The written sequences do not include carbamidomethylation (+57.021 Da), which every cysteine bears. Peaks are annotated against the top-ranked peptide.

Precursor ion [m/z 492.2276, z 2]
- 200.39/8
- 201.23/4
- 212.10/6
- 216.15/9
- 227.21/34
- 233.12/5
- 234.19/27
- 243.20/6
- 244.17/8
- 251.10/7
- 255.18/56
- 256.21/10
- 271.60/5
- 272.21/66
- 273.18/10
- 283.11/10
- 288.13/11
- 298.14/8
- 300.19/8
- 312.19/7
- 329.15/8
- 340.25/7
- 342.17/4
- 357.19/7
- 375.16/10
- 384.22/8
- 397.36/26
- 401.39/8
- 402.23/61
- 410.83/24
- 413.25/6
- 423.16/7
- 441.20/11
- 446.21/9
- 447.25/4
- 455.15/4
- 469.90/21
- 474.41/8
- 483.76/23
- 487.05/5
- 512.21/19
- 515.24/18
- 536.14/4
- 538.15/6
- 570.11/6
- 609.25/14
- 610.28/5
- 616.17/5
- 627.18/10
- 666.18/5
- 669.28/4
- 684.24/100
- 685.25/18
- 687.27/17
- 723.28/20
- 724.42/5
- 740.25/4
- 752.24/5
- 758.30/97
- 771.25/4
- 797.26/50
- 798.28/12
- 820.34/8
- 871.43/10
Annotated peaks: 216.15 (y2-18), 234.19 (y2), 272.21 (a2), 300.19 (b2), 329.15 (a3), 357.19 (b3), 397.36 (y3), 512.21 (y4), 609.25 (y5-18), 627.18 (y5), 666.18 (y6-18), 684.24 (y6), 685.25 (y6+i), 797.26 (y7), 798.28 (y7+i)
First choice: WLGDDYSK, probability 99%
Error: +1.1 ppm; Bond coverage: 6 of 7; Species: Bacillus subtilis

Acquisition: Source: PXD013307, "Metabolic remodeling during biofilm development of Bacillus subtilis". The origin of the sample is Bacillus subtilis subsp. subtilis NCIB 3610 = ATCC 6051 = DSM 10. Sample conditions: strain: NCIB 3610; material: pellicle biofilm cells; time: 32 h. Protease: trypsin. Peptides were fragmented with HCD. The fragment scans are low resolution (about ±0.5 m/z).